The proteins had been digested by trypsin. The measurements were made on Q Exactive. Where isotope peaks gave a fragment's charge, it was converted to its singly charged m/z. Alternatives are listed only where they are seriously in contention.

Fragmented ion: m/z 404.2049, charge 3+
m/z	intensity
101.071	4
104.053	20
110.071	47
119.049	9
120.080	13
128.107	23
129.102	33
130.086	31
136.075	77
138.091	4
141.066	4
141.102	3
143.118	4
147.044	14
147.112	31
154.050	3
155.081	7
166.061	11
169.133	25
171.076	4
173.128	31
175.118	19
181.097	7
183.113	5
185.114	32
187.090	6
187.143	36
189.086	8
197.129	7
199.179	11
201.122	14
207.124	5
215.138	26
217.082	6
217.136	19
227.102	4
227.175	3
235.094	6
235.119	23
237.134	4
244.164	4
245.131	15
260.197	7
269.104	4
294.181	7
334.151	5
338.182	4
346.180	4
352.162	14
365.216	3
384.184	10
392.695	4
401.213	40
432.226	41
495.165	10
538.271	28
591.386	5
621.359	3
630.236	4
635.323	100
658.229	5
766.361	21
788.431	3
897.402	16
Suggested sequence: VTLMMPHPER 90%
Modified residues: none
Calculated monoisotopic mass: 1209.5998 Da
Error: -5.7 ppm
Intensity explained: 36%
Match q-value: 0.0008
Neutral mass: 1209.593 Da
Peaks accounted for:
ion	m/z
y(1)	175.118
y(3)	401.213
y(4)	538.271
y(5)	635.323
y(6)	766.361
y(7)	897.402
b(2)	201.122
y(3)-NH3	384.184
b(2)-H2O	183.113
a(2)	173.128
internal TLM	346.180
imm. M	104.053
imm. H	110.071